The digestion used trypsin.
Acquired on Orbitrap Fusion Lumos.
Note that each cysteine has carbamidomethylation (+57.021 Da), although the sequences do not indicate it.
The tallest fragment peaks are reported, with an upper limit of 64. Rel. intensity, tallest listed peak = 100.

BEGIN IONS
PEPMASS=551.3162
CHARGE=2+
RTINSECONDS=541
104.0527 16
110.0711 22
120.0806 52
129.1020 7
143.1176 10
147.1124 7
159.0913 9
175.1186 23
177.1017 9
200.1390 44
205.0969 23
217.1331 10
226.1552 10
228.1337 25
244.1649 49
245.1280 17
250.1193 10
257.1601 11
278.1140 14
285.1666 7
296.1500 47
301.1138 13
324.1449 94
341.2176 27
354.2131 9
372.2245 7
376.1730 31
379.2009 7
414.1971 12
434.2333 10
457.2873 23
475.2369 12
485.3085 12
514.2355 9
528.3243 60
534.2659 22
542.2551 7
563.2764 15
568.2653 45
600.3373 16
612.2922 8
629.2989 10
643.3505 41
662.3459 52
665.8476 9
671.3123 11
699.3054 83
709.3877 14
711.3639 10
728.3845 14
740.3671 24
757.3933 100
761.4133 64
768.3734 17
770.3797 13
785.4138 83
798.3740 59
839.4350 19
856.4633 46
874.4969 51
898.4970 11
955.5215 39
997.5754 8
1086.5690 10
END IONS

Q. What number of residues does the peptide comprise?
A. Residues: 10.

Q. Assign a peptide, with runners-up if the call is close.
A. NLLVVETSAR
Posterior probability: 99%
Runners-up: none found

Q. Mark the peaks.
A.
175.1186 y1
434.2333 y4
563.2764 y5
662.3459 y6
761.4133 y7
874.4969 y8
228.1337 b2
341.2176 b3
200.1390 a2

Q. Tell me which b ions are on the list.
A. b2 and b3.

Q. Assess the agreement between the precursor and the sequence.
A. The mass error is -1.0 ppm, as the calculated m/z is 551.3168.